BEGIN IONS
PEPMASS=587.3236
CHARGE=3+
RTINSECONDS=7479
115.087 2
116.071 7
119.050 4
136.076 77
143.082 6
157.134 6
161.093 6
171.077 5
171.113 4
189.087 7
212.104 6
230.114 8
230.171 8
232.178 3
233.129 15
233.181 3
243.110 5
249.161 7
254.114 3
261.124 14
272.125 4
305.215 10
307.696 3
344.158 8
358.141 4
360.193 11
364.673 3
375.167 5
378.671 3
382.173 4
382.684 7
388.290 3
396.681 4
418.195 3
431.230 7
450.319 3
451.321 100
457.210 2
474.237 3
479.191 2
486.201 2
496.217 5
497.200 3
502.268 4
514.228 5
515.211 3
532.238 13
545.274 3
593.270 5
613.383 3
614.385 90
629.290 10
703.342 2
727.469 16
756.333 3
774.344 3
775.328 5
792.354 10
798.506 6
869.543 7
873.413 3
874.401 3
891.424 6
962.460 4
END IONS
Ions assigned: internal AA-28 at 115.087, immonium Y at 136.076, internal AA at 143.082, a2 at 161.093, b2-18 at 171.077, internal VA at 171.113, b2 at 189.087, internal NP at 212.104, internal TQ at 230.114, internal PY-28 at 233.129, internal QN at 243.110, internal PY at 261.124, b3-18 at 272.125, intact tag at 305.215, y2^2+ at 307.696, internal TQN at 344.158, internal PYV at 360.193, internal NPY at 375.167, b4 at 418.195, internal PYVA at 431.230, y1 at 451.321, internal NPYV at 474.237, internal PYVAA at 502.268, b5-18 at 514.228, b5-17 at 515.211, b5 at 532.238, y2 at 614.385, b6 at 629.290, y3 at 727.469, b7-18 at 774.344, b7-17 at 775.328, b7 at 792.354, y4 at 798.506, y5 at 869.543, b8-18 at 873.413, b8-17 at 874.401, b8 at 891.424, b9 at 962.460
Suggested sequence: STTQNPYVAALYK(+304.21)
Probability: 99%
PTMs: a TMTpro tag on K13; Calculated monoisotopic mass: 1758.9477 Da; Bonds covered: 10 of 12; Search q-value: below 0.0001; Protein match: Phospholipid phosphatase 3 (Plpp3, Q99JY8); Residues: 117-129; Precursor neutral mass: 1758.949 Da

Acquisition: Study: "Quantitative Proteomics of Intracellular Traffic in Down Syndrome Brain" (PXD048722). Origin (species): Mus musculus. The peptides result from digestion with trypsin. Source instrument: Orbitrap Fusion.